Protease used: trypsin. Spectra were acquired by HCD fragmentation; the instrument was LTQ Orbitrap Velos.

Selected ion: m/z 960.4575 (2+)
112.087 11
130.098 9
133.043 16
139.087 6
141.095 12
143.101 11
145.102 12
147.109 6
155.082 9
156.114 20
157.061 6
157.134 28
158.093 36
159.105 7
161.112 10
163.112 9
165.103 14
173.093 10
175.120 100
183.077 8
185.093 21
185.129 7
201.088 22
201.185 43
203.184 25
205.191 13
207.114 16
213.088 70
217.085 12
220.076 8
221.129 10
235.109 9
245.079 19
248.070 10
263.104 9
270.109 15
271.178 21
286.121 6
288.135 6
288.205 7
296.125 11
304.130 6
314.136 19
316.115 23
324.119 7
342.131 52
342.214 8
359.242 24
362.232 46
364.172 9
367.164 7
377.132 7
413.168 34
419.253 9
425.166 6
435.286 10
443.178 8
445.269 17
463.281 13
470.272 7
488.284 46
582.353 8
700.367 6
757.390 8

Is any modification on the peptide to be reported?
Yes - an iTRAQ 8-plex tag on the N-terminus and carbamidomethylation on C4.

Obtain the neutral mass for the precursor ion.
With 1.00728 as the proton mass, (m/z − 1.00728) × 2 = 1918.900 Da.

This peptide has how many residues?
It has 14 residues.

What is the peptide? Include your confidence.
1. [iTRAQ8plex]-GTFC[Carbamidomethyl]SFDTPDEAIR: 99%

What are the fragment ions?
112.087,R-NH3 immonium
133.043,C(cam) immonium
158.093,y1-NH3+
175.120,y1+
271.178,y2-NH3+
288.205,y2+
296.125,int. DTP-H2O
314.136,int. DTP
316.115,int. DEA
324.119,int. PDE-H2O
342.131,int. PDE
342.214,y3-NH3+
359.242,y3+
362.232,b1+
413.168,int. PDEA
435.286,a2+
443.178,int. TPDE
445.269,b2-H2O+
463.281,b2+
470.272,y4-H2O+
488.284,y4+
582.353,a3+
700.367,y6+

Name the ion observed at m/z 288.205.
The peak at m/z 288.205 is the ion y2+, which here means the last 2 residues (IR), charge 1+.

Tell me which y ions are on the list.
y1, y2, y3, y4 and y6.